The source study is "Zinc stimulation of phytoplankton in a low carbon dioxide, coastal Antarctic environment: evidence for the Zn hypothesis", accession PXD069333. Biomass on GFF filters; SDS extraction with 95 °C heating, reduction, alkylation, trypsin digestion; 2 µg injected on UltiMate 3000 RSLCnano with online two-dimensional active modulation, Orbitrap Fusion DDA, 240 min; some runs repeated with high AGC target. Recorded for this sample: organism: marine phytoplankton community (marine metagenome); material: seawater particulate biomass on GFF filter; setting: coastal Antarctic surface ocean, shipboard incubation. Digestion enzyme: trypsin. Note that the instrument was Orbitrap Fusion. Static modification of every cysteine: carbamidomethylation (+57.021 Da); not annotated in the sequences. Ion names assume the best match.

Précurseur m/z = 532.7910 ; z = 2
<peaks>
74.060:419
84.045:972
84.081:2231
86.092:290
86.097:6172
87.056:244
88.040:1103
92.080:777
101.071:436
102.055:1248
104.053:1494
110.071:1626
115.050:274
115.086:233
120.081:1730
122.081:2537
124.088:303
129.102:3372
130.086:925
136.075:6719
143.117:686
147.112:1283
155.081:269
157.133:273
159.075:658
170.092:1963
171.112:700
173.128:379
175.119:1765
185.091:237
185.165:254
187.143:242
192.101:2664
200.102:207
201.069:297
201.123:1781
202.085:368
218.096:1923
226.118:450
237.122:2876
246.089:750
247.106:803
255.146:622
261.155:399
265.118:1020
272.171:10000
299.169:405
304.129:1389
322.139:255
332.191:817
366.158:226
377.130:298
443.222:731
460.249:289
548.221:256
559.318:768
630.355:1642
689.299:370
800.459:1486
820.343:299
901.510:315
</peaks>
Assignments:
| m/z | ion |
|---|---|
| 147.112 | y1 |
| 261.155 | y2 |
| 332.191 | y3 |
| 460.249 | y4 |
| 559.318 | y5 |
| 630.355 | y6 |
| 800.459 | y8 |
| 901.510 | y9 |
| 265.118 | b2 |
| 322.139 | b3 |
| 129.102 | y1-H2O |
| 130.086 | y1-NH3 |
| 443.222 | y4-NH3 |
| 247.106 | b2-H2O |
| 304.129 | b3-H2O |
| 237.122 | a2 |
| 299.169 | internal AVQ |
| 74.060 | T immonium |
| 84.045 | Q-NH3 immonium |
| 84.081 | K-NH3 immonium |
| 86.097 | L/I immonium |
| 87.056 | N immonium |
| 101.071 | Q immonium |
| 136.075 | Y immonium |
Likeliest peptide: YTGIAVQANK
P(correct): 0.99
Runners-up: none
Formula: C47H77N13O15
Matched intensity: 48%
Neutral mass: 1063.567 Da
Order taken from the database: none